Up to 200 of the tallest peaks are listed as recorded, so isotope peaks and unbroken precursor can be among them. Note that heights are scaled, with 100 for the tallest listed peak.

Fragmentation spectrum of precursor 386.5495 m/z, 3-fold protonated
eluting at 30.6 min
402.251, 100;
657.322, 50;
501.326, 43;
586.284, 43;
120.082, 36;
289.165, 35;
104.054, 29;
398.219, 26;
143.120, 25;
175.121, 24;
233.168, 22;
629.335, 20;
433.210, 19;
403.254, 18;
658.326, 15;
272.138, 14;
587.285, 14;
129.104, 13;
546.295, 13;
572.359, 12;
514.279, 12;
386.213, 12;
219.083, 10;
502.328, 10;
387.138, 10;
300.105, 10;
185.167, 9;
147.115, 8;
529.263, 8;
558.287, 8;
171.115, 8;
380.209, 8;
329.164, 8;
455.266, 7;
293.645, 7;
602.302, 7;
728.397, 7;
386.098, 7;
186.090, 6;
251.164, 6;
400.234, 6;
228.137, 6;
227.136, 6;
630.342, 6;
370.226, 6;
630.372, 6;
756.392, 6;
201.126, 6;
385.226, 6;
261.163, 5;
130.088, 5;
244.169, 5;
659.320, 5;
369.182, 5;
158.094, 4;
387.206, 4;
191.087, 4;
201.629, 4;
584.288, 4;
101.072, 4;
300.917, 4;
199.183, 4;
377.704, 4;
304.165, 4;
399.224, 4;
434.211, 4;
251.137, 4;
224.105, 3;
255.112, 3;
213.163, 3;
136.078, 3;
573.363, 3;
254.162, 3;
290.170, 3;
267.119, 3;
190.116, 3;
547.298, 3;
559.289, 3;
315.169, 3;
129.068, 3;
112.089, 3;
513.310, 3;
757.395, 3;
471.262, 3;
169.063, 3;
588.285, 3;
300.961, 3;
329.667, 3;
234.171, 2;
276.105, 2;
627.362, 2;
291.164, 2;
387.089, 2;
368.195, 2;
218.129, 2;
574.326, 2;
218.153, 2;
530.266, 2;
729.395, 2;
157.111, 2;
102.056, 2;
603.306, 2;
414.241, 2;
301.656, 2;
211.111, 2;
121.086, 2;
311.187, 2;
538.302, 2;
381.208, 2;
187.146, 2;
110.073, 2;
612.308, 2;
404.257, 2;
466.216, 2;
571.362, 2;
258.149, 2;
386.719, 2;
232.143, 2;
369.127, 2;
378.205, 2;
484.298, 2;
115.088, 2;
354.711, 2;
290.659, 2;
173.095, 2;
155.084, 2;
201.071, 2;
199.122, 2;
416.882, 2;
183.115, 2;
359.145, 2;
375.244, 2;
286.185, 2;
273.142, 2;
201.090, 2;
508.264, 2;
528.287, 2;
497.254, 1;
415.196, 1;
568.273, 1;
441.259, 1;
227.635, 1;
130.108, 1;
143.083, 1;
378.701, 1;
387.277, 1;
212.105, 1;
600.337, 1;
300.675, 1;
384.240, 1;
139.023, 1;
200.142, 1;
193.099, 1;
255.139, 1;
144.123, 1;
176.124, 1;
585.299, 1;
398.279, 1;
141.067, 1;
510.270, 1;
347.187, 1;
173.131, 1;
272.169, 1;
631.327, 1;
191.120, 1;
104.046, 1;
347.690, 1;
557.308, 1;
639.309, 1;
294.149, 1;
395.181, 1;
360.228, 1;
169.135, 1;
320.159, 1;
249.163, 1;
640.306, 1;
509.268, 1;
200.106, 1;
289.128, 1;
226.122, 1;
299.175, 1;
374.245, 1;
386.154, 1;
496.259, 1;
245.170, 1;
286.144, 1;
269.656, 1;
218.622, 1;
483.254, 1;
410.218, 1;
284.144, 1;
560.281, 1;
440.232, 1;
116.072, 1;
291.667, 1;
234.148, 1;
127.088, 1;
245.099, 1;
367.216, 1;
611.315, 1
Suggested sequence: RPGSMGAVINR
Est. probability: 0.99
Formula: C47H84N18O14S
Error: +11.3 ppm
Backbone bonds with an ion: 9 of 10
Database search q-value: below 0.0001
Precursor neutral mass: 1156.627 Da
Order not shown by the fragments: R1-P2
Ions assigned: 175.121 is y(1); 289.165 is y(2); 402.251 is y(3); 501.326 is y(4); 251.164 is y(4)^2; 572.359 is y(5); 254.162 is b(2); 311.187 is b(3); 398.219 is b(4); 529.263 is b(5); 586.284 is b(6); 293.645 is b(6)^2; 657.322 is b(7); 329.164 is b(7)^2; 756.392 is b(8); 378.701 is b(8)^2; 157.111 is y(1)-18; 158.094 is y(1)-17; 272.138 is y(2)-17; 384.240 is y(3)-18; 484.298 is y(4)-17; 380.209 is b(4)-18; 568.273 is b(6)-18; 639.309 is b(7)-18; 320.159 is b(7)-18^2; 483.254 is b(10)-18^2; 370.226 is a(4); 558.287 is a(6); 728.397 is a(8); 101.072 is int GA-28; 127.088 is int PG-28; 129.068 is int GA; 143.120 is int AV-28; 155.084 is int PG; 171.115 is int AV; 185.167 is int VI-28; 191.087 is int SM-28; 200.142 is int IN-28; 201.071 is int SM-18; 213.163 is int VI; 219.083 is int SM; 228.137 is int IN; 276.105 is int GSM; 104.054 is imm M; 112.089 is imm R-17; 144.123 is int AV-28+i; 176.124 is y(1)+i; 273.142 is y(2)-17+i; 290.170 is y(2)+i; 294.149 is b(6)^2+i; 329.667 is b(7)^2+i; 399.224 is b(4)+i; 403.254 is y(3)+i; 404.257 is y(3)+2i; 502.328 is y(4)+i; 530.266 is b(5)+i; 559.289 is a(6)+i; 573.363 is y(5)+i; 587.285 is b(6)+i; 588.285 is b(6)+2i; 658.326 is b(7)+i; 729.395 is a(8)+i; 757.395 is b(8)+i
Probably mixed in: KVADVAAEVQK, charge 3, m/z 386.56; its peaks: 147.115 is y(1); 374.245 is y(3); 414.241 is b(4); 513.310 is b(5); 574.326 is y(5)

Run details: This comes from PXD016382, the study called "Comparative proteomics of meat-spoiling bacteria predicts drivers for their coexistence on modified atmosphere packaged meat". The sample: material: bacterial cells; medium: meat simulation medium; time: exponential growth phase. Protein cleavage by trypsin. The measurements used Q Exactive HF-X as the mass spectrometer and HCD for fragmentation.